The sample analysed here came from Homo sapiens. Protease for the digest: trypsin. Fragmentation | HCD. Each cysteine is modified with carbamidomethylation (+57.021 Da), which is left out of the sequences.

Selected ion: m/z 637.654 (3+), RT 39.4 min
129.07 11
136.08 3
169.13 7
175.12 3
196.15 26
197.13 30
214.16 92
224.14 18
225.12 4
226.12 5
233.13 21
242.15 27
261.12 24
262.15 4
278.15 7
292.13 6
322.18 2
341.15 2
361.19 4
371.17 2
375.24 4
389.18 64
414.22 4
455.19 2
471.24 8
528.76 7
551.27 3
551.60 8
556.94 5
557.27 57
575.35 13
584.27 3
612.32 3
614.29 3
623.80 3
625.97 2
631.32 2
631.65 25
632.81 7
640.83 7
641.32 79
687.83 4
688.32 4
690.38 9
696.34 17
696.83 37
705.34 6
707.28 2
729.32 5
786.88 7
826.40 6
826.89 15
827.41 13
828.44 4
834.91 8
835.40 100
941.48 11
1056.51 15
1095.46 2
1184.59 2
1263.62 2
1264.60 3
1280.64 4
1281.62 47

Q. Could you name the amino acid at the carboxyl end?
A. Arginine (R)

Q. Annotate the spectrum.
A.
ion	m/z
imm. Y	136.08
y1	175.12
a2	214.16
b2-H2O	224.14
b2-NH3	225.12
int QP	226.12
int PY-CO	233.13
b2	242.15
int PY	261.12
y2	262.15
int YQ	292.13
b3-NH3	322.18
int PQN[+0.9840]	341.15
y3	375.24
int PYQ	389.18
y7^2+	414.22
int PQN[+0.9840]N	455.19
y8^2+	471.24
y9^2+	528.76
y14^3+	557.27
y5	575.35
y10-NH3^2+	584.27
b5-H2O	612.32
int PYQPQ	614.29
p-H2O^3+	631.65
y11-NH3^2+	632.81
y11^2+	641.32
y6	690.38
y12-H2O^2+	696.34
y12-NH3^2+	696.83
y12^2+	705.34
int PQN[+0.9840]NHD	707.28
int PYQPQN[+0.9840]	729.32
y13^2+	786.88
y14-H2O^2+	826.40
y14-NH3^2+	826.89
y14^2+	835.40
y8	941.48
y9	1056.51
y11-NH3	1264.60
y11	1281.62

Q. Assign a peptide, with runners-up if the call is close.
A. QIPYQPQN[+0.9840]NHDSLLSR, firm